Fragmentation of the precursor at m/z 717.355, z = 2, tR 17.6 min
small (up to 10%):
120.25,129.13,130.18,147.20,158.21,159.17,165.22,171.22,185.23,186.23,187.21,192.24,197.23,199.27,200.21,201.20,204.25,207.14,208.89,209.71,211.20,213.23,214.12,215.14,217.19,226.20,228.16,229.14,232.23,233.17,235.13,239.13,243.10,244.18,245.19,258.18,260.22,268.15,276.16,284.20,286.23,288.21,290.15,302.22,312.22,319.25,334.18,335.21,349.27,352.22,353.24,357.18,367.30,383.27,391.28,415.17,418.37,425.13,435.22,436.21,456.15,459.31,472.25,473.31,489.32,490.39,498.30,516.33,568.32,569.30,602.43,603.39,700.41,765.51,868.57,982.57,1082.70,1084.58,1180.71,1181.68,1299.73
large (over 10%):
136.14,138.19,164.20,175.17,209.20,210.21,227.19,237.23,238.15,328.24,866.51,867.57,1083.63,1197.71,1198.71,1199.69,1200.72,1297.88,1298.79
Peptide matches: {"HVDTDTYLAVSGR": "high, 99%"}
Modified residues: none | Cleavages seen: 10 of 12 | Protein match: Stromal cell-derived factor 2-like protein 1 (LOC551844, A0A7M7R9S8) | Location: 161-173 | Species: Apis mellifera | Measured neutral mass: 1432.695 Da
Fragment annotation: y1 175.17, y2 232.23, y3 319.25, y4 418.37, y5 489.32, y6 602.43, y7 765.51, y8 866.51, y10 1082.70, y11 1197.71, b2 237.23, b3 352.22, b5 568.32, y1-NH3 158.21, y2-NH3 215.14, b3-H2O 334.18, b4-H2O 435.22, a2 209.20, imm(Y) 136.14

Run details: The sample derives from Apis mellifera. The digesting enzyme was trypsin. Instrument: Orbitrap Exploris 240; fragmentation: HCD. Low-resolution MS/MS; allow 0.5 m/z on fragment masses.